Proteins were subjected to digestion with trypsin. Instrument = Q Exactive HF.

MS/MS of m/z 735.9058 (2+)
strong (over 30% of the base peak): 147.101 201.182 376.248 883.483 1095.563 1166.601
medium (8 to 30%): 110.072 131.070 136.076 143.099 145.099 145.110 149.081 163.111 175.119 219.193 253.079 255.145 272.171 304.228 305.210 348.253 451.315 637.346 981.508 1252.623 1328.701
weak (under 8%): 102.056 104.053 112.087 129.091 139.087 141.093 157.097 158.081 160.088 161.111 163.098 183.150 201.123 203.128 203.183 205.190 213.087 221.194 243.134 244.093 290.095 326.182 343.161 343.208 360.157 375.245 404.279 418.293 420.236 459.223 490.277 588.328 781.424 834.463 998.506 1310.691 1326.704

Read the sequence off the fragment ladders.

Precursor m/z 735.9058, charge 2+, neutral mass 1469.797 Da.

For the y series, read from the C-terminus and start from water plus a proton (19.018):
y1 175.119: +156.101 = R
y2 272.171: +97.052 = P
y3 343.208: +71.037 = A
y4 490.277: +147.069 = F
y5 637.346: +147.069 = F
y7 883.483: +246.137 = a gap that fits F + V (order open)
y8 998.506: +115.023 = D
y9 1095.563: +97.057 = P
Step from the final y ion to the whole peptide (MH+): 375.24 = A with the terminal +304.21

b-ion series, N-terminus onward, starting at 1.007 (a proton):
b1 376.248: +375.241 = A with the terminal +304.21
b3 588.328: +212.080 = a gap that fits D + P (order open)
b5 834.463: +246.135 = a gap that fits F + V (order open)

Sequence with mass gaps: [iTRAQ8plex]-APD<246.135>FFAPR.

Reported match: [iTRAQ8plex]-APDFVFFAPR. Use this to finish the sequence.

246.135: FV, 246.137 by calculation
Peptide mass: 1469.797 Da (calculated).

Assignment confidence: 0.99
Matched peaks:
  112.087 immonium R-NH3
  175.119 y_1
  255.145 y_2-NH3
  272.171 y_2
  305.210 cleaved tag
  326.182 y_3-NH3
  343.208 y_3
  348.253 a_1
  360.157 internal PDF
  376.248 b_1
  459.223 internal PDFV
  490.277 y_4
  588.328 b_3
  637.346 y_5
  834.463 b_5
  883.483 y_7
  998.506 y_8
  1095.563 y_9